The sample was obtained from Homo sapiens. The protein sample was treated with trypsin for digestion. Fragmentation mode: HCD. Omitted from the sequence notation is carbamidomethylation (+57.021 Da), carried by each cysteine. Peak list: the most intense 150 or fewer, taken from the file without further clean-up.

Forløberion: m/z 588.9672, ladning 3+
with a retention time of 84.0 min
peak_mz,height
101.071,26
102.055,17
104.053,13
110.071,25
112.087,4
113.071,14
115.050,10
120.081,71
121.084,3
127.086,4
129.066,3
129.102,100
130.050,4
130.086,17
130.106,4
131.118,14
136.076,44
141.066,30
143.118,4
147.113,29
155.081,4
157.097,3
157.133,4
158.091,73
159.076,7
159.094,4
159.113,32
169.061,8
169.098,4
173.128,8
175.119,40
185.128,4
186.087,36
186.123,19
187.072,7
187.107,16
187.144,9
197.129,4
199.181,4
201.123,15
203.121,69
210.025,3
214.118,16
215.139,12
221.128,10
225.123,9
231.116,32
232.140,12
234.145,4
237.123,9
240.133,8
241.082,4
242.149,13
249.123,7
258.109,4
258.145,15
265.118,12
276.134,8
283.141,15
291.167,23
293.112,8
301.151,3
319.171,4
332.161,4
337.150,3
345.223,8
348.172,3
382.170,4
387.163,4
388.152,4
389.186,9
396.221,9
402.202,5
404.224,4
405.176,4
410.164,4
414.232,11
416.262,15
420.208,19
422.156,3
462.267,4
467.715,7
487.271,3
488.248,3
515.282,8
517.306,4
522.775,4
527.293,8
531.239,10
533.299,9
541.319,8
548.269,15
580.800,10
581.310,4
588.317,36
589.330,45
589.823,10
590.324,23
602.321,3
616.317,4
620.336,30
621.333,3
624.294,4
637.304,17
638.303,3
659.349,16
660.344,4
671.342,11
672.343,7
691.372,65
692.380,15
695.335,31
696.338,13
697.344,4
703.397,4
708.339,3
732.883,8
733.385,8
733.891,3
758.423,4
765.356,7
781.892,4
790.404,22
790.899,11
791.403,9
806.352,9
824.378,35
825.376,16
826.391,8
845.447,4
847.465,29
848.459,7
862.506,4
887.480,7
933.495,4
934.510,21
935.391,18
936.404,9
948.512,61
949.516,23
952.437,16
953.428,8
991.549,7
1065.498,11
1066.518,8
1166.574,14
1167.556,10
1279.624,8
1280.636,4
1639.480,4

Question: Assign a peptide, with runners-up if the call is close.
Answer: NADGKLTLQEFQEGSK, 99%

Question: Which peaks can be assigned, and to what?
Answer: immonium Q = 101.071 | immonium E = 102.055 | immonium F = 120.081 | immonium F 13C = 121.084 | y1-H2O = 129.102 | y1-NH3 = 130.086 | y1-H2O 13C = 130.106 | y1 = 147.113 | a2 = 158.091 | a2 13C = 159.094 | b2-NH3 = 169.061 | b2 = 186.087 | y2 = 234.145 | y3 = 291.167 | internal-DGK = 301.151 | y6++ = 348.172 | y4-H2O = 402.202 | internal-QEF = 405.176 | internal-DGKL = 414.232 | y4 = 420.208 | y8-H2O++ = 467.715 | y5-NH3 = 531.239 | y5 = 548.269 | b6-H2O = 581.310 | y6 = 695.335 | y6 13C = 696.338 | y6 13C2 = 697.344 | y13++ = 732.883 | y13++ 13C = 733.385 | y13++ 13C2 = 733.891 | y14-NH3++ = 781.892 | y14++ = 790.404 | y14++ 13C = 790.899 | y14++ 13C2 = 791.403 | y7 = 824.378 | y7 13C = 825.376 | y8 = 952.437 | y10 = 1166.574

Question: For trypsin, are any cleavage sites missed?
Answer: 1 missed, following K5.

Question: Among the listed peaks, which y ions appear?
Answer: y1, y2, y3, y4, y5, y6, y7, y8, y10, y13 and y14.

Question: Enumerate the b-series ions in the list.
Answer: b2.